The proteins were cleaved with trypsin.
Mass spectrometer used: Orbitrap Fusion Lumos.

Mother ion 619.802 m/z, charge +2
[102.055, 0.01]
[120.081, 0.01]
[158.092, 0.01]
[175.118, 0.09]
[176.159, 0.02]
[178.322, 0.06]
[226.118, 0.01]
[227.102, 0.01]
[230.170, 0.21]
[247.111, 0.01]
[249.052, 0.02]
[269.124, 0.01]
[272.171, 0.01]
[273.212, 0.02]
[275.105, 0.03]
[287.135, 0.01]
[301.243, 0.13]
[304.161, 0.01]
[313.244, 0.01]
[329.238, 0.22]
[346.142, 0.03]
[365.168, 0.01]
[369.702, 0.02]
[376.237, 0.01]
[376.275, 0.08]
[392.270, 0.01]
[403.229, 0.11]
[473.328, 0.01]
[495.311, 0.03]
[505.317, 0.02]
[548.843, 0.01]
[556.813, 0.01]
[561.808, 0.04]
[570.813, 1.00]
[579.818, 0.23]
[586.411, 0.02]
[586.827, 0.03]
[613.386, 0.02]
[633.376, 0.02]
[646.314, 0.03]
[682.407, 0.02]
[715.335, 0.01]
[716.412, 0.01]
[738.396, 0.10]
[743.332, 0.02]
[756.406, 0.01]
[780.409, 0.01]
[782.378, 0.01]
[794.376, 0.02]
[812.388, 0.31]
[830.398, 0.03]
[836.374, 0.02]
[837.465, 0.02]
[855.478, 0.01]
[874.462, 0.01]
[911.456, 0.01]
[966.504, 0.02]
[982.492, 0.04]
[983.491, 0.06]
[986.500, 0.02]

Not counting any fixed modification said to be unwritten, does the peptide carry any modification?
Affirmative: a TMT 6/10/11-plex tag on the N-terminus and phosphorylation on S3.

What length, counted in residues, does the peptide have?
It contains 9 residues.

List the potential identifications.
[+229.1629]-VPS[+79.9663]AGDVER [very strong]

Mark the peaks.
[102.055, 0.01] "E immonium"
[120.081, 0.01] "?"
[158.092, 0.01] "y1-NH3"
[175.118, 0.09] "y1"
[176.159, 0.02] "?"
[178.322, 0.06] "?"
[226.118, 0.01] "?"
[227.102, 0.01] "?"
[230.170, 0.21] "intact tag"
[247.111, 0.01] "?"
[249.052, 0.02] "?"
[269.124, 0.01] "?"
[272.171, 0.01] "?"
[273.212, 0.02] "?"
[275.105, 0.03] "?"
[287.135, 0.01] "y2-NH3"
[301.243, 0.13] "a1"
[304.161, 0.01] "y2"
[313.244, 0.01] "?"
[329.238, 0.22] "b1"
[346.142, 0.03] "?"
[365.168, 0.01] "?"
[369.702, 0.02] "?"
[376.237, 0.01] "?"
[376.275, 0.08] "?"
[392.270, 0.01] "?"
[403.229, 0.11] "y3"
[473.328, 0.01] "?"
[495.311, 0.03] "b3-H3PO4"
[505.317, 0.02] "?"
[548.843, 0.01] "?"
[556.813, 0.01] "?"
[561.808, 0.04] "?"
[570.813, 1.00] "parent-H3PO4 2+"
[579.818, 0.23] "?"
[586.411, 0.02] "?"
[586.827, 0.03] "?"
[613.386, 0.02] "?"
[633.376, 0.02] "?"
[646.314, 0.03] "y6"
[682.407, 0.02] "?"
[715.335, 0.01] "y7-H3PO4"
[716.412, 0.01] "?"
[738.396, 0.10] "b6-H3PO4"
[743.332, 0.02] "?"
[756.406, 0.01] "?"
[780.409, 0.01] "?"
[782.378, 0.01] "?"
[794.376, 0.02] "?"
[812.388, 0.31] "y8-H3PO4"
[830.398, 0.03] "?"
[836.374, 0.02] "b6"
[837.465, 0.02] "b7-H3PO4"
[855.478, 0.01] "?"
[874.462, 0.01] "?"
[911.456, 0.01] "?"
[966.504, 0.02] "b8-H3PO4"
[982.492, 0.04] "?"
[983.491, 0.06] "?"
[986.500, 0.02] "?"

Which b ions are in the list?
b1 and b6.

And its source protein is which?
Mitochondrial import receptor subunit TOM34 (Tomm34, Q9CYG7), residues 184 to 192.

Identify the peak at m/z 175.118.
The ion observed at m/z 175.118 is y1. It represents the last residue (R), charge 1+.